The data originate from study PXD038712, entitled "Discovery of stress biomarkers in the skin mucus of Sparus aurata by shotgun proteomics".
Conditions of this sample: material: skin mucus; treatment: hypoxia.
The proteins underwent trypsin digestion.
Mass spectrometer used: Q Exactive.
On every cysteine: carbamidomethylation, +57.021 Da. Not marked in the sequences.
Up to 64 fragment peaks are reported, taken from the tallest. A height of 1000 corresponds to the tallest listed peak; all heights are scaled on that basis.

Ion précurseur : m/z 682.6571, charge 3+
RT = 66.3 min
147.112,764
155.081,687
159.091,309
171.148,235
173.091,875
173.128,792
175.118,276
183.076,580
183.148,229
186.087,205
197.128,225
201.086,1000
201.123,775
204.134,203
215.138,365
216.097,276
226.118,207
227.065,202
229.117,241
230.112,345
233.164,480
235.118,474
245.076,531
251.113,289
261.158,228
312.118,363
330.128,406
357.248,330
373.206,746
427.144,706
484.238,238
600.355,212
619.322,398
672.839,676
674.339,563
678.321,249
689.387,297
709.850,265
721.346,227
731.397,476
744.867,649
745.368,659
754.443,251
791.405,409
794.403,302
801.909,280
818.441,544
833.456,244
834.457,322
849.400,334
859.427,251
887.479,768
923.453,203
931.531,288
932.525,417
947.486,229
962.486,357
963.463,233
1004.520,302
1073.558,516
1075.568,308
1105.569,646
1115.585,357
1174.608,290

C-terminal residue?
Lysine, i.e. K.

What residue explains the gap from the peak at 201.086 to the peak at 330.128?
That is a gap of 129.042, so it matches glutamate (E) (residue mass 129.043).

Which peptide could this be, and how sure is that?
#1 EAEDIANETWGVTKEPEK, 99%

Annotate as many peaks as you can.
147.112 y1+ +K | 373.206 y3+ +PE | 731.397 y6+ +TKE | 887.479 y8+ +GV | 1073.558 y9+ +W | 1174.608 y10+ +T | 744.867 y13++ +ANE | 201.086 b2+ +EA | 330.128 b3+ +E | 484.238 y4-H2O+ | 183.076 b2-H2O+ | 312.118 b3-H2O+ | 427.144 b4-H2O+ | 173.091 a2+ | 159.091 imm(W) | 745.368 y13++ 13C

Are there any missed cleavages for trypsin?
1, located after K14.

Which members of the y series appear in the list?
y1, y3, y6, y8, y9, y10 and y13.

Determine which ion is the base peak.
The annotation at m/z 201.086 is b2+, which stands for the first 2 residues (EA), charge 1+.